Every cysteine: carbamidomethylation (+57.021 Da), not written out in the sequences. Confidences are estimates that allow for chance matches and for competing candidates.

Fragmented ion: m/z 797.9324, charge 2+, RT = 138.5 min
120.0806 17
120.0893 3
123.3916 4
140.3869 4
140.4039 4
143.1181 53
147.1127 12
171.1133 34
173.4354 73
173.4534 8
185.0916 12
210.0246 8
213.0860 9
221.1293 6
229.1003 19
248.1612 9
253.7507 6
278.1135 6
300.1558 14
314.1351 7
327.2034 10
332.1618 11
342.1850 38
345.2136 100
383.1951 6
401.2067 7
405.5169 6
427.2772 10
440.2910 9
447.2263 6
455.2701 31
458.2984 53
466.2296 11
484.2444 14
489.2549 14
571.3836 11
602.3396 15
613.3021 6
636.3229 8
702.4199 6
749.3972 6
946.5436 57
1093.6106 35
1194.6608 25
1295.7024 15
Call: GLETTFFPMILPTK 0.99
Mods: none
Molecular formula: C76H119N15O20S
Matched intensity: 72%
Bond coverage: 11 of 13
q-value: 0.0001
From protein: Phosphorylase b kinase regulatory subunit alpha, liver isoform (Phka2, Q8BWJ3)
Location: 708-721
Protein's organism: Mus musculus
Neutral mass: 1593.850 Da
Residues the ladder does not order: G1-L2, F7-P8
Annotation: 120.0806: Imm-F; 143.1181: a(2); 147.1127: y(1); 171.1133: b(2); 229.1003: internal PM; 248.1612: y(2); 300.1558: b(3); 327.2034: y(3)-H2O; 342.1850: internal PMI; 345.2136: y(3); 383.1951: b(4)-H2O; 401.2067: b(4); 440.2910: y(4)-H2O; 455.2701: internal PMIL; 458.2984: y(4); 484.2444: b(5)-H2O; 489.2549: internal FPMI; 571.3836: y(5); 702.4199: y(6); 946.5436: y(8); 1093.6106: y(9); 1194.6608: y(10); 1295.7024: y(11)

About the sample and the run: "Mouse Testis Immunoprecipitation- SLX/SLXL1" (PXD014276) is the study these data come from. Source organism: Mus musculus. Conditions of this sample: material: testis lysate; treatment: SLX/SLXL1 antibody immunoprecipitation. Enzyme used for proteolysis: trypsin. The method of fragmentation was HCD.